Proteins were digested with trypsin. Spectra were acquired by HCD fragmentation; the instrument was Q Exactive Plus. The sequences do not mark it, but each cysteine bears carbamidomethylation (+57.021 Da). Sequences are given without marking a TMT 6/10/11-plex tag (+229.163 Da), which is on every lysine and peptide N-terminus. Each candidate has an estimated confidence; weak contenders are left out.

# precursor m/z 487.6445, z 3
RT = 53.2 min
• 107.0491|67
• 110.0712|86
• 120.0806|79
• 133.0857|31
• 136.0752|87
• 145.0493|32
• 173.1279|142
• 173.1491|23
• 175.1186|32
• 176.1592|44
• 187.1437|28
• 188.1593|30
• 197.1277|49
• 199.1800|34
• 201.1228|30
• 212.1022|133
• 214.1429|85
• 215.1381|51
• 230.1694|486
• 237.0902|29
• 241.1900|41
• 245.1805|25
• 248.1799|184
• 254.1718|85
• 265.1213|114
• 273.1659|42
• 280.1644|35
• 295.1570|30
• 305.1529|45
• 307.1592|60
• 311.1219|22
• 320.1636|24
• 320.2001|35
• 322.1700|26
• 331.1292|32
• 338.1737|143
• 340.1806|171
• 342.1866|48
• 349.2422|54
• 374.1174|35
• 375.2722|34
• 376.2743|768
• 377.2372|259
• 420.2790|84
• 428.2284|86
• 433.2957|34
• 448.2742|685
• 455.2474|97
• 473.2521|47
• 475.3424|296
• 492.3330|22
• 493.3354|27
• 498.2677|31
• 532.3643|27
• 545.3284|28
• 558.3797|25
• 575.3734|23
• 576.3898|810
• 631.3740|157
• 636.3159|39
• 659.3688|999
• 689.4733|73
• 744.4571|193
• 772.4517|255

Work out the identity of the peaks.
y1+ = 376.2743, y2+ = 475.3424, y3+ = 576.3898, y4+ = 689.4733, b1+ = 377.2372, b2+ = 448.2742, b3+ = 545.3284, b4+ = 659.3688, b5+ = 772.4517, y3-H2O+ = 558.3797, a1+ = 349.2422, a2+ = 420.2790, a4+ = 631.3740, a5+ = 744.4571, internal TV-CO = 173.1279, internal IT-CO = 187.1437, internal IT-H2O = 197.1277, internal TV = 201.1228, internal PN = 212.1022, internal IT = 215.1381, imm F = 120.0806, whole tag = 230.1694

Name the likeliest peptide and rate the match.
FAPNLITVK
ID confidence: almost certain
Alternative assignments: n/a

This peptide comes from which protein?
RNA polymerase II subunit A C-terminal domain phosphatase (Ctdp1, Q7TSG2), residues 310 to 318.

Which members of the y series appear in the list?
y1, y2, y3 and y4.

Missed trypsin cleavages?
None present.